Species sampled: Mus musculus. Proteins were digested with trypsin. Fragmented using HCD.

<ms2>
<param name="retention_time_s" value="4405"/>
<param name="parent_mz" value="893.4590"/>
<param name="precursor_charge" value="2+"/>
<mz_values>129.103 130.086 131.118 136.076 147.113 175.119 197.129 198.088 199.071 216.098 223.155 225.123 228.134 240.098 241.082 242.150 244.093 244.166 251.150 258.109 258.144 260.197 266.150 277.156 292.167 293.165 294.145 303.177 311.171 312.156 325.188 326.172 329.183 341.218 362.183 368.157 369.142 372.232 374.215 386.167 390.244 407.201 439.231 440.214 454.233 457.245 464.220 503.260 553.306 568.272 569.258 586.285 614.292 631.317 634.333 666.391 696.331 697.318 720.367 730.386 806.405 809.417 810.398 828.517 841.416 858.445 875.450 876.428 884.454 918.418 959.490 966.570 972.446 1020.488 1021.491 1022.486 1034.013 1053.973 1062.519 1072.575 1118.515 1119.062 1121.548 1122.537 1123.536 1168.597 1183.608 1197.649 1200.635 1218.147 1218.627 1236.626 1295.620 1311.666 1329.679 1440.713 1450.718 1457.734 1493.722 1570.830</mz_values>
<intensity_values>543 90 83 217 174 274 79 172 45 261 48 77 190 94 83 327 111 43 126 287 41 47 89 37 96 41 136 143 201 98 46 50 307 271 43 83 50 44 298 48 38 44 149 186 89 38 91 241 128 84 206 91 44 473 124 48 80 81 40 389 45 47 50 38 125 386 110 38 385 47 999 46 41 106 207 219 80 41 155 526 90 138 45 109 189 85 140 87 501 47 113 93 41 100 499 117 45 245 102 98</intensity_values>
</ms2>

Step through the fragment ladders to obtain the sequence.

A neutral mass of 1784.903 Da follows from the precursor at m/z 893.4590 with charge 2+.

y ions read from the C-terminal end; the starting point is water plus a proton (19.018):
y1 175.119: +156.101 = R
y2 303.177: +128.058 = Q
y3 374.215: +71.038 = A
y4 503.260: +129.045 = E
y5 631.317: +128.057 = Q
y6 730.386: +99.069 = V
y7 858.445: +128.059 = Q
y8 959.490: +101.045 = T
y9 1072.575: +113.085 = L/I
y10 1200.635: +128.060 = Q
y11 1329.679: +129.044 = E
y12 1457.734: +128.055 = Q
y13 1570.830: +113.096 = L/I
Intact peptide (MH+) less the final y ion: 215.08 = possibly N + T, or Q + S

Here is the b series, read from the N-terminus and starting from a proton (1.007):
b2 216.098: +215.091 = possibly N + T, or Q + S
b3 329.183: +113.085 = L/I
b4 457.245: +128.062 = Q
b5 586.285: +129.040 = E

Reading, N- to C-terminus: [gap 215.091]LQEQLTQVQEAQR (unresolved stretches are given as masses). L is written for L/I.

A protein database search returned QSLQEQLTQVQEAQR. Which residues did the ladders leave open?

Gap 215.091 -> QS (215.091)
The peptide's calculated mass is 1784.902 Da.

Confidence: 99%
Peaks accounted for: 175.12 y1, 198.09 b2-H2O, 199.07 b2-NH3, 216.10 b2, 228.13 QV internal, 240.10 QE-H2O internal, 242.15 LQ internal, 258.11 QE internal, 303.18 y2, 311.17 b3-H2O, 312.16 b3-NH3, 329.18 b3, 368.16 QEQ-H2O internal, 374.22 y3, 386.17 QEQ internal, 439.23 b4-H2O, 440.21 b4-NH3, 457.25 b4, 503.26 y4, 568.27 b5-H2O, 569.26 b5-NH3, 586.29 b5, 614.29 y5-NH3, 631.32 y5, 696.33 b6-H2O, 697.32 b6-NH3, 720.37 y12-H2O++, 730.39 y6, 809.42 b7-H2O, 810.40 b7-NH3, 841.42 y7-NH3, 858.45 y7, 884.45 prec-H2O++, 959.49 y8, 1072.58 y9, 1183.61 y10-NH3, 1200.64 y10, 1311.67 y11-H2O, 1329.68 y11, 1440.71 y12-NH3, 1457.73 y12, 1570.83 y13